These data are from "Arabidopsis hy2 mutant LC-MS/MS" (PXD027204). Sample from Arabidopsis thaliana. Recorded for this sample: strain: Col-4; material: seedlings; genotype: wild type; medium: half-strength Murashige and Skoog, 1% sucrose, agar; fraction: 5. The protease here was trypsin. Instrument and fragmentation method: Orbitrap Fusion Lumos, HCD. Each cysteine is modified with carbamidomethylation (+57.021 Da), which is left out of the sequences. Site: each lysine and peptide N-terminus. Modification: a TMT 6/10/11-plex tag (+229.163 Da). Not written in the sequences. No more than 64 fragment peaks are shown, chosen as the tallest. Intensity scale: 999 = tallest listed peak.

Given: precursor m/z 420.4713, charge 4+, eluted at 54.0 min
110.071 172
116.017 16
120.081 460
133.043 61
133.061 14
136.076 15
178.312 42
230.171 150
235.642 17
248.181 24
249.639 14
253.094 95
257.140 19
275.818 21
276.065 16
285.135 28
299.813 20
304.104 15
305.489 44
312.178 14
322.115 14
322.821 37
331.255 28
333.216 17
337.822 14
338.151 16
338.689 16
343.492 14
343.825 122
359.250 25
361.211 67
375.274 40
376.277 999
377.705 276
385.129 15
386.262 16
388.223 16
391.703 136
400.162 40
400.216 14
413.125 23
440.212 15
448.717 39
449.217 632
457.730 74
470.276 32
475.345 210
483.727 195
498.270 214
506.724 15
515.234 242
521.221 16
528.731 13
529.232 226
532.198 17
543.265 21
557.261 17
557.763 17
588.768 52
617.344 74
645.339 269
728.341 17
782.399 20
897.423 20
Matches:
  MHFHDCFVK, confident
Modifications: only the fixed ones
Chemical formula: C71[13C]8H117N17[15N]2O17S2
Error: +2.1 ppm
Cleavages seen: 8 of 8
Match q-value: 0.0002
From protein: Peroxidase 57 (PER57, Q43729)
Residues: 61-69
Taxon: Arabidopsis thaliana
Precursor neutral mass: 1677.856 Da
Matched peaks:
110.071 172 imm H
116.017 16 ?
120.081 460 imm F
133.043 61 imm C(cam)
133.061 14 ?
136.076 15 ?
178.312 42 ?
230.171 150 intact tag
235.642 17 ?
248.181 24 ?
249.639 14 b2²⁺
253.094 95 int HD
257.140 19 int HF-CO
275.818 21 ?
276.065 16 int DC
285.135 28 int HF
299.813 20 b5³⁺
304.104 15 ?
305.489 44 ?
312.178 14 ?
322.115 14 ?
322.821 37 ?
331.255 28 ?
333.216 17 a1
337.822 14 ?
338.151 16 ?
338.689 16 ?
343.492 14 ?
343.825 122 ?
359.250 25 y1-NH3
361.211 67 b1
375.274 40 ?
376.277 999 y1
377.705 276 ?
385.129 15 ?
386.262 16 ?
388.223 16 ?
391.703 136 b4²⁺
400.162 40 int FHD
400.216 14 ?
413.125 23 int HDC
440.212 15 b5-H2O²⁺
448.717 39 ?
449.217 632 b5²⁺
457.730 74 ?
470.276 32 a2
475.345 210 y2
483.727 195 ?
498.270 214 b2
506.724 15 ?
515.234 242 ?
521.221 16 ?
528.731 13 ?
529.232 226 b6²⁺
532.198 17 ?
543.265 21 ?
557.261 17 ?
557.763 17 ?
588.768 52 ?
617.344 74 a3
645.339 269 b3
728.341 17 ?
782.399 20 b4
897.423 20 b5